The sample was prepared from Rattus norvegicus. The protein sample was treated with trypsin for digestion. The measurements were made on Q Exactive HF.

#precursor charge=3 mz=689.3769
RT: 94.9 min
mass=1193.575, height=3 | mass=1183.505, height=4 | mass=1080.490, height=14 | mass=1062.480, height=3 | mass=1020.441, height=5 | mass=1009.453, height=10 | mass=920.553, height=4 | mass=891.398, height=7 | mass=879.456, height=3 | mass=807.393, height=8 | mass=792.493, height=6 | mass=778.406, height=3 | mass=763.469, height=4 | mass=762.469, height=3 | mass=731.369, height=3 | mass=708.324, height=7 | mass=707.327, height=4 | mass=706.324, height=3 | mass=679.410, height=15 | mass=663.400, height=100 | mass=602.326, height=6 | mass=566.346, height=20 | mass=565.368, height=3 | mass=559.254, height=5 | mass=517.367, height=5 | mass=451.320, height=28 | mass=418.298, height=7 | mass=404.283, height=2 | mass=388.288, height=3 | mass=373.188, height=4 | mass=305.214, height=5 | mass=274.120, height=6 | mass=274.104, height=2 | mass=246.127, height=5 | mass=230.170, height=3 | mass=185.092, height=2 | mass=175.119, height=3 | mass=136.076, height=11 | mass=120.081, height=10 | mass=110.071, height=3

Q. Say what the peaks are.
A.
- y1, 451.32
- y2, 566.35
- y3, 663.40
- y4, 762.47
- b2, 274.12
- b3, 373.19
- b5, 559.25
- b6, 706.32
- a2, 246.13
- int(SDA), 274.10
- F immonium, 120.08
- whole tag, 305.21

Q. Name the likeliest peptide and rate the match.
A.
1. C[+57.0215]LVGEFVSDALLVPDK[+304.2071] (0.99)

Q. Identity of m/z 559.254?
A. The peak at m/z 559.254 comes from b5, that is, the first 5 residues (CLVGE), charge 1+.